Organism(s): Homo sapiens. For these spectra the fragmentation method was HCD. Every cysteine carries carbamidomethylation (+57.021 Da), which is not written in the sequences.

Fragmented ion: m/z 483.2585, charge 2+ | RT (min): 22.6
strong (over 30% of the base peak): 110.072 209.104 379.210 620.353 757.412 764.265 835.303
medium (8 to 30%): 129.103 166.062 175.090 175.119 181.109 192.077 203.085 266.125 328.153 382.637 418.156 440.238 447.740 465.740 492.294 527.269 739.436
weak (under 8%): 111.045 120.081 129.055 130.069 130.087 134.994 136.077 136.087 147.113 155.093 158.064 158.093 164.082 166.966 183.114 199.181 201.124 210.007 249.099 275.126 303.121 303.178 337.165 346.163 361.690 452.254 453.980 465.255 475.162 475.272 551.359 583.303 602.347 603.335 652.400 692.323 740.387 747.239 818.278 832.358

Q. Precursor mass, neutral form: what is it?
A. Using (m/z − 1.00728) × 2, the mass is 964.502 Da.

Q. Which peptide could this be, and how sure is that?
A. AHHQAFVR
Confidence: very high

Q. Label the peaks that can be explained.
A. 175.119 -> y1, 492.294 -> y4, 620.353 -> y5, 757.412 -> y6, 379.210 -> y6^2, 447.740 -> y7^2, 209.104 -> b2, 346.163 -> b3, 692.323 -> b6, 158.093 -> y1-NH3, 475.272 -> y4-NH3, 740.387 -> y6-NH3, 328.153 -> b3-H2O, 181.109 -> a2, 266.125 -> int. HQ, 275.126 -> int. HH, 337.165 -> int. HQA, 110.072 -> imm(H), 120.081 -> imm(F)

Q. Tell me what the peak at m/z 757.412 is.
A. The peak at m/z 757.412 is the ion y6, which here means the last 6 residues (HQAFVR), charge 1+.

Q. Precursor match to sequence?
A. The error is +3.4 ppm relative to the theoretical m/z of 483.2568.

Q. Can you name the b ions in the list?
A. b2, b3 and b6.

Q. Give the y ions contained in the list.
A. y1, y4, y5, y6 and y7.